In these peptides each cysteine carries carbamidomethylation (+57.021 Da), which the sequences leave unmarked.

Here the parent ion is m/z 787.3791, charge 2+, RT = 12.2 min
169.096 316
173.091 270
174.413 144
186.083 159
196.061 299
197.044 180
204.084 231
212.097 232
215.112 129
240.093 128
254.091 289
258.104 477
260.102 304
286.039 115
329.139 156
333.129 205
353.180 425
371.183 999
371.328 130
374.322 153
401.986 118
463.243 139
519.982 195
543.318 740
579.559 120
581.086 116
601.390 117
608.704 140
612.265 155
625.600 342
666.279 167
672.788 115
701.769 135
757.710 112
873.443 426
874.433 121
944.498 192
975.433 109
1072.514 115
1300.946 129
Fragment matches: b3 at 371.183, y5 at 543.318, b2 at 258.104, y8 at 873.443, b3-H2O at 353.180, y9 at 944.498, b5-H2O at 612.265, b2-H2O at 240.093, y8+i at 874.433, y10 at 1072.514
Assignment: EQLMQASQDPAVTR [good, 90%]
Modified residues: none
Mass error: -8.2 ppm
Bond coverage: 6 of 13
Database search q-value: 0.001
Precursor neutral mass: 1572.744 Da

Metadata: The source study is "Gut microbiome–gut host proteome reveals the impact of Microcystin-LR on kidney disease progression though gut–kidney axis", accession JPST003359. The study asks how the cyanotoxin microcystin-LR affects chronic kidney disease progression through the gut–kidney axis, using gut microbiome and gut host proteome profiling. Animals were in four groups: control, microcystin-LR exposure, adenine-induced kidney disease, and adenine plus microcystin-LR, with repeat injections per animal. Digestion of the proteins employed trypsin.